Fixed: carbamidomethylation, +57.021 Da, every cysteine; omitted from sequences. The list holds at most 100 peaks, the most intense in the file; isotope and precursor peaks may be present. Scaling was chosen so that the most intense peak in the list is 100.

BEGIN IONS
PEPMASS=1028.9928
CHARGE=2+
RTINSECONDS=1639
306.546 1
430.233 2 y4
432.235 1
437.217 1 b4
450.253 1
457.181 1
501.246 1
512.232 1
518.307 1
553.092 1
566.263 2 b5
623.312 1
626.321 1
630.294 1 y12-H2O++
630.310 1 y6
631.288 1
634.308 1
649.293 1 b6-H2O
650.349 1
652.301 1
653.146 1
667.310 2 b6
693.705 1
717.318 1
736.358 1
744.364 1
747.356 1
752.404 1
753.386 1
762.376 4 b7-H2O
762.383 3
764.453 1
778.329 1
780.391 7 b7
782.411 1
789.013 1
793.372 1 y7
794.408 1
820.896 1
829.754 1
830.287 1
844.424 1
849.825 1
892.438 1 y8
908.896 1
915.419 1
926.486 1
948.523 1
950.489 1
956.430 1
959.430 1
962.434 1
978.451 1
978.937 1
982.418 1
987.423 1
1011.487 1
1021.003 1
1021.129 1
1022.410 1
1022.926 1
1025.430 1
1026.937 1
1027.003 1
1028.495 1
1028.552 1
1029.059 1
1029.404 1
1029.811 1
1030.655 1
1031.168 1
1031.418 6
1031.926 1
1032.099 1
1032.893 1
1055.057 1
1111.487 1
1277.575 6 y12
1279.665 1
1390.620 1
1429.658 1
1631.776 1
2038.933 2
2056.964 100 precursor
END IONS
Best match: LHADETIPAGCVYEAPADK
Confidence in the match: probable
Modifications: only the fixed ones
Mass error: +6.7 ppm
Intensity explained: 74%
Bond coverage: 8 of 18
Measured neutral mass: 2055.971 Da
Order not shown by the fragments: L1-D4, P8-C11, E14-A15, P16-K19

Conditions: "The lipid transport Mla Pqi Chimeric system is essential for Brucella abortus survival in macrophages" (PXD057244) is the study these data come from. Sample organism: Brucella abortus. The sample: material: cell lysate; extract: Strep-tag affinity pull-down of MpcA (MagStrep XT beads). The proteins were cleaved with trypsin. The mass spectrometer used for acquisition was timsTOF Pro.